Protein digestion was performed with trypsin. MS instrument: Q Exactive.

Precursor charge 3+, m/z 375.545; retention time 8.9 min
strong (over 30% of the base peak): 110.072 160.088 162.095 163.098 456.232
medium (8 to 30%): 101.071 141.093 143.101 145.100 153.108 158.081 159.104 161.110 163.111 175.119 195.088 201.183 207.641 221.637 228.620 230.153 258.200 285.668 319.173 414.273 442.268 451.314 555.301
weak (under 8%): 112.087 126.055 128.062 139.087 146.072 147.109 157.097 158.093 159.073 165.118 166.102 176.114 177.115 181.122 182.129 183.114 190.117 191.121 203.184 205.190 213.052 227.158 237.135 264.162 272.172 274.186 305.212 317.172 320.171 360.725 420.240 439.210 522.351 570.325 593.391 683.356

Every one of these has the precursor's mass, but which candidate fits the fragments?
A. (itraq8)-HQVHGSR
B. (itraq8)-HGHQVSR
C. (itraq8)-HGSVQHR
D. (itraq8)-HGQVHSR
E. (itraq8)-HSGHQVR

A
Count the b and y ions that match: 11 for A, 4 for B, 4 for C, 4 for D and 5 for E.

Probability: 0.90
Fragment assignments: y1 175.119; y3 319.173; y3(2+) 160.088; y4 456.232; y4(2+) 228.620; y5 555.301; y6 683.356; b1 442.268; b1(2+) 221.637; b2 570.325; b2(2+) 285.668; y1-NH3 158.093; y4-NH3 439.210; a1 414.273; int HG 195.088; int VH 237.135; imm(Q) 101.071; imm(H) 110.072; imm(R-NH3) 112.087; cleaved tag 305.212